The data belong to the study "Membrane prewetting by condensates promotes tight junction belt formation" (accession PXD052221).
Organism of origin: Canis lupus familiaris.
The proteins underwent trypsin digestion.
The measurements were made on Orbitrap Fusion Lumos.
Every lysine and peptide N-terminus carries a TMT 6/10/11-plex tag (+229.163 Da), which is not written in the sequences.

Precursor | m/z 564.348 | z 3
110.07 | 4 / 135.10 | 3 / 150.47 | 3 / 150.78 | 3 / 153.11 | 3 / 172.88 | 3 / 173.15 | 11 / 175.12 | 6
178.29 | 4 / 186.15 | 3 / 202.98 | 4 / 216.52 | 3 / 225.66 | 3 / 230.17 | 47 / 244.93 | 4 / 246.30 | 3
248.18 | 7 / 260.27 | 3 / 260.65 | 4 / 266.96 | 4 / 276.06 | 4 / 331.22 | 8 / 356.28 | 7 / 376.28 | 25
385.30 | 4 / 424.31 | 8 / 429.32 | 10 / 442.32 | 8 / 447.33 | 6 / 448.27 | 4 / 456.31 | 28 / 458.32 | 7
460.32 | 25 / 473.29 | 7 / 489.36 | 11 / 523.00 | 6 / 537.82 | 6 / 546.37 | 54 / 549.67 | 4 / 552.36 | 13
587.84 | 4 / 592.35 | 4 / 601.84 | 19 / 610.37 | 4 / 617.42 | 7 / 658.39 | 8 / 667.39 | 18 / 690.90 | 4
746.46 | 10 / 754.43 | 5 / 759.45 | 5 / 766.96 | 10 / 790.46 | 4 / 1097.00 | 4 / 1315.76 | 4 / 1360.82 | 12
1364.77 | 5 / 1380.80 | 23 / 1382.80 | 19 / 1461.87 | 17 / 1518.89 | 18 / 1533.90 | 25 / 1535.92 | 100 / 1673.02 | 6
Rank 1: TQEKEQIK (65%); or TQEKEQLK (35%)
Measured neutral mass: 1690.022 Da
Explained peaks, assuming the first: {"cleaved tag": 230.17, "b1": 331.22, "y1": 376.28, "b4++": 473.29, "y2": 489.36, "b5++": 537.82, "y5++": 552.36, "b6++": 601.84, "y3": 617.42, "b7++": 658.39, "y4": 746.46, "b7": 1315.76, "y7": 1360.82}